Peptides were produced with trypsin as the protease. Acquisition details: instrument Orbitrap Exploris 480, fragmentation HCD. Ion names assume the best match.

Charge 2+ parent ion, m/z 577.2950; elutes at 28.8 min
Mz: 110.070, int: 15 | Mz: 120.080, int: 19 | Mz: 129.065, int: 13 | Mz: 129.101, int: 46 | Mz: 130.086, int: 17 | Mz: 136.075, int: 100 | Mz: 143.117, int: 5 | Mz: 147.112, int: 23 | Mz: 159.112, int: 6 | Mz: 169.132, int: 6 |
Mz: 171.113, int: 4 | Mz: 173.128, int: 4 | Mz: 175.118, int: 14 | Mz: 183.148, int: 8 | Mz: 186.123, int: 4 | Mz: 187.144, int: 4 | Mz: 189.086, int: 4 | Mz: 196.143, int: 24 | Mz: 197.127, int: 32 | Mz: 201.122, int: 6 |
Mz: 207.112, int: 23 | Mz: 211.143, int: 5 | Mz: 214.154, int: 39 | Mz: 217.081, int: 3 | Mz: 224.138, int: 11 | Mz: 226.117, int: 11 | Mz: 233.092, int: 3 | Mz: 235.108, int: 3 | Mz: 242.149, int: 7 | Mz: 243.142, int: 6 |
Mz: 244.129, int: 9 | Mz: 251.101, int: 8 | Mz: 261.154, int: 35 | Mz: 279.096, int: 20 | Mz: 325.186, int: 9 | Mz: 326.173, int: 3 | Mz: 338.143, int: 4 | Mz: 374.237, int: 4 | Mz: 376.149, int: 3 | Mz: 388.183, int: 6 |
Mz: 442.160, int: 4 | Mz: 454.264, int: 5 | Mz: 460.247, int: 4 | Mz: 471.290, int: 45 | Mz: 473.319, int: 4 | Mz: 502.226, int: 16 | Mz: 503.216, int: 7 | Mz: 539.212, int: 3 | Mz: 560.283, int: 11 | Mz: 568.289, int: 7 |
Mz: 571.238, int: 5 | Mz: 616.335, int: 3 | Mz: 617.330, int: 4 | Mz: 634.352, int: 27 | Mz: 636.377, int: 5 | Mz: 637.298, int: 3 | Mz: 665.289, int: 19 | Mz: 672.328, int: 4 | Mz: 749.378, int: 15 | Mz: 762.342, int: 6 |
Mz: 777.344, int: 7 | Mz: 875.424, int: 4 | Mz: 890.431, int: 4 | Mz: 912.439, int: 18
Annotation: 147.11 -> y1 +K, 261.15 -> y2 +N, 374.24 -> y3 +I, 471.29 -> y4 +P, 634.35 -> y5 +Y, 749.38 -> y6 +D, 912.44 -> y7 +Y, 242.15 -> b2 +QI, 129.10 -> y1-H2O, 130.09 -> y1-NH3, 243.14 -> y2-H2O, 244.13 -> y2-NH3, 454.26 -> y4-NH3, 617.33 -> y5-NH3, 224.14 -> b2-H2O, 388.18 -> b3-NH3, 502.23 -> b4-H2O, 503.22 -> b4-NH3, 665.29 -> b5-H2O, 762.34 -> b6-H2O, 875.42 -> b7-H2O, 214.15 -> a2, 568.29 -> parent-H2O++, 183.15 -> int. PI-CO, 211.14 -> int. PI, 251.10 -> int. YD-CO, 279.10 -> int. YD, 325.19 -> int. PIN, 376.15 -> int. DYP, 442.16 -> int. YDY, 539.21 -> int. YDYP, 136.08 -> imm. Y
Sequence: QIYDYPINK
Assignment confidence: near certain
Alternatives: n/a
PTMs: none | Elemental formula: C54H80N12O16 | Theoretical neutral mass: 1152.5815 Da | Precursor error: -5.3 ppm | Share of listed intensity explained: 67% | Bond coverage: 7 of 8 | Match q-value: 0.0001 | Stretches of unproven order: Q1-I2